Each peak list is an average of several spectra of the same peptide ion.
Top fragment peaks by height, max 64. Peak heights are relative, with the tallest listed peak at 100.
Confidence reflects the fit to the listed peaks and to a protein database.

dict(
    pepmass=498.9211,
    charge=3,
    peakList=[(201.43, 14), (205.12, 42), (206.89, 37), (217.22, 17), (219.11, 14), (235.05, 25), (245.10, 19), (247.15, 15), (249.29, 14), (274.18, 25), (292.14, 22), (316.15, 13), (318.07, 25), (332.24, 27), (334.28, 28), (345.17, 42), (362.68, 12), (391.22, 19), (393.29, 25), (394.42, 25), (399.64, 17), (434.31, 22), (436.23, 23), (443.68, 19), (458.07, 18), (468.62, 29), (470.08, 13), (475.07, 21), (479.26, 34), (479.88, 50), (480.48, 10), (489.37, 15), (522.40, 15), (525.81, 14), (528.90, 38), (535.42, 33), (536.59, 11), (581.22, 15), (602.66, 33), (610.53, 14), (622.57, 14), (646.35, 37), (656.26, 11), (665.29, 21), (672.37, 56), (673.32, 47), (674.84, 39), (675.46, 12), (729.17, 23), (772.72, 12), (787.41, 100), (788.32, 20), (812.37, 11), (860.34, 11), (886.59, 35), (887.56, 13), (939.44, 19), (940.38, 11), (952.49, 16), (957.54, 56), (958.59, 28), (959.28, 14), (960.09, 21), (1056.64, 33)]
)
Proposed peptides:
  FGSFVAVDHVNFR (very high)
Modifications: none
Calculated monoisotopic mass: 1493.7415 Da
Backbone bonds with an ion: 9 of 12
Species: Escherichia coli
Stretches of unproven order: F1-G2, N11-R13
Peak labels:
- 787.41: y6
- 957.54: y8
- 672.37: y5
- 205.12: b2
- 528.90: y9^2+
- 886.59: y7
- 479.26: y8^2+
- 535.42: y4
- 602.66: y10^2+
- 1056.64: y9
- 958.59: y8 isotope
- 274.18: b3-18
- 436.23: y3
- 292.14: b3
- 788.32: y6 isotope
- 443.68: y7^2+
- 887.56: y7 isotope
- 536.59: y4 isotope

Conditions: Sample species: Escherichia coli. These are HCD spectra. Fragment m/z values are accurate only to about 0.5.